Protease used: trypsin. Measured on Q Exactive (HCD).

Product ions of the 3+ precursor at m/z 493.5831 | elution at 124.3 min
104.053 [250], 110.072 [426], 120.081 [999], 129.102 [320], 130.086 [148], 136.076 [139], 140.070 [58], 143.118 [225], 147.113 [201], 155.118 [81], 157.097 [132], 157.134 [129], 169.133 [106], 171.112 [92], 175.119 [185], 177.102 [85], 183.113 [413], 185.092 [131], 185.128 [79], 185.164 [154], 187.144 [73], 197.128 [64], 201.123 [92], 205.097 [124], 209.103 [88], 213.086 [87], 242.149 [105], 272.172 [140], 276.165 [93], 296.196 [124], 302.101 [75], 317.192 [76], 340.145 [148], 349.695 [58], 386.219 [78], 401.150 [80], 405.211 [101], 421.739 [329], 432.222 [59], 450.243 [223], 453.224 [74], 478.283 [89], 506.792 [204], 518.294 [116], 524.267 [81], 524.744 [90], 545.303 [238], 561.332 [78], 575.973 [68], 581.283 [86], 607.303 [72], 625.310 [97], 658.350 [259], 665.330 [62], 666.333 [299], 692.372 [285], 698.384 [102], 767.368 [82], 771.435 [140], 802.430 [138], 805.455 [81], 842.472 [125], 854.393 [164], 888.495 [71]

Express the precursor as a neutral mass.
Neutral mass = 3 × (m/z − 1.00728) = 1477.727 Da.

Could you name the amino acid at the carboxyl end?
Arginine, i.e. R.

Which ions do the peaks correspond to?
y1 +R 175.119 | y3 +AA 317.192 | y4 +D 432.222 | y6 +SF 666.333 | y7 +T 767.368 | y8 +S 854.393 | y10^2+ +GH 524.744 | y11^2+ +I 581.283 | b2 +FG 205.097 | b10^2+ 524.267 | a2 177.102 | imm H 110.072 | imm F 120.081

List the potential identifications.
FGLIGHSTSFDAAR (confidence 0.99)